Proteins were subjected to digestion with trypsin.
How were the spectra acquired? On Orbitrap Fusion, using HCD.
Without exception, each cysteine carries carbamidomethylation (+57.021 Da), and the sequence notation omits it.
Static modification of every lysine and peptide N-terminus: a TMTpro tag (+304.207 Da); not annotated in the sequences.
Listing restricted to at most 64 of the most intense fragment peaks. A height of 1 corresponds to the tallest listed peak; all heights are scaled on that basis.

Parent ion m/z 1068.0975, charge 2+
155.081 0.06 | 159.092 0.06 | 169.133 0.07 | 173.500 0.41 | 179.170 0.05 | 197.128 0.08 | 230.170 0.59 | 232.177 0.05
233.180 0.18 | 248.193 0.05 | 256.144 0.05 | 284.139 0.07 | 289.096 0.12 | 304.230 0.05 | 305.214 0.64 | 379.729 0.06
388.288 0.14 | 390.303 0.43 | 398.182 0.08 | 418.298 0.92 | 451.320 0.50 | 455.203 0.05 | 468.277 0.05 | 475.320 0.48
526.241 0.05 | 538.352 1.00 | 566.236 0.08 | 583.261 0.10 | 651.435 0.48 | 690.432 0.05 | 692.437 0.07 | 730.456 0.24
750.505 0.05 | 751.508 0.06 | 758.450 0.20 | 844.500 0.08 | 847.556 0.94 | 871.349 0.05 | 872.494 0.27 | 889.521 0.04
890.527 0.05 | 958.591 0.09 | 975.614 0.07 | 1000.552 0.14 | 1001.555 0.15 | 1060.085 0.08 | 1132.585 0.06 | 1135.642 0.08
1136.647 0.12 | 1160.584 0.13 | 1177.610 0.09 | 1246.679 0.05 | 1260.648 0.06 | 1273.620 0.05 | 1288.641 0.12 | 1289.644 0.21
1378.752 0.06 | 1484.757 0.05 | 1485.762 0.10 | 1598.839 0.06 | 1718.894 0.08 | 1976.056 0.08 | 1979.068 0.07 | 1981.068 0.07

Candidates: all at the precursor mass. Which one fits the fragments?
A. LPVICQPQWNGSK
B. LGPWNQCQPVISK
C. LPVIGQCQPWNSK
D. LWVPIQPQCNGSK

LGPWNQCQPVISK, labeled B.

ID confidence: high, 99%
Assignments: {"538.352": "y2", "847.556": "y5", "418.298": "b1", "305.214": "cleaved tag", "451.320": "y1", "475.320": "b2", "651.435": "y3", "390.303": "a1", "872.494": "b5", "730.456": "a4", "758.450": "b4", "1001.555": "b6+i", "1000.552": "b6", "1160.584": "b7", "289.096": "int(QC)", "1288.641": "b8", "958.591": "y6-NH3", "1135.642": "y7", "197.128": "int(PV)", "844.500": "a5", "398.182": "int(PWN)", "169.133": "int(PV-CO)", "284.139": "int(PW)", "975.614": "y6", "1132.585": "a7", "1260.648": "a8", "159.092": "immonium W", "155.081": "int(GP)", "750.505": "y4", "526.241": "int(PWNQ)", "1484.757": "b10", "1246.679": "y8-NH3", "455.203": "int(GPWN)", "256.144": "int(PW-CO)"}